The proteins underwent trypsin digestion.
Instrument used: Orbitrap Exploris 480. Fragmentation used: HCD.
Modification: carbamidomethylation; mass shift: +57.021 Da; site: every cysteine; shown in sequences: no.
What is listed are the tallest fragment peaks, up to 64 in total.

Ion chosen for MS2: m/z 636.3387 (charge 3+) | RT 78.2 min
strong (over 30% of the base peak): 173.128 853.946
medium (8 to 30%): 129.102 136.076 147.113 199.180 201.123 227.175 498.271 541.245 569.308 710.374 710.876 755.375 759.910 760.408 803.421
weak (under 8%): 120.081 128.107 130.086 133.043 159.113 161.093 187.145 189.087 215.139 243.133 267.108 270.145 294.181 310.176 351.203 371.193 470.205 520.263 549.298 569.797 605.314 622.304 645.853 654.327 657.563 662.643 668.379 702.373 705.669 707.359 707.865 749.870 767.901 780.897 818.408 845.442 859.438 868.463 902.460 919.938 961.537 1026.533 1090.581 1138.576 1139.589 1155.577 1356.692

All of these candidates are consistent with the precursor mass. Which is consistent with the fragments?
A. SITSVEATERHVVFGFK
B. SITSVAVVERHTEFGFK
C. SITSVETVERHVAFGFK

Candidate C, SITSVETVERHVAFGFK. b and y ions matched: 10 for A, 9 for B and 14 for C.

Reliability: 99%
Assigned peaks: 120.08 -> imm(F), 129.10 -> y1-H2O+, 130.09 -> y1-NH3+, 147.11 -> y1+, 161.09 -> internal TS-CO, 173.13 -> a2+, 187.15 -> internal IT-CO, 189.09 -> internal TS, 201.12 -> b2+, 215.14 -> internal IT, 294.18 -> y2+, 351.20 -> y3+, 371.19 -> b4-H2O+, 498.27 -> y4+, 569.31 -> y5+, 645.85 -> y11++, 668.38 -> y6+, 710.37 -> y12++, 710.88 -> y12++ isotope, 759.91 -> y13++, 760.41 -> y13++ isotope, 803.42 -> y14++, 853.95 -> y15++, 961.54 -> y8+, 1090.58 -> y9+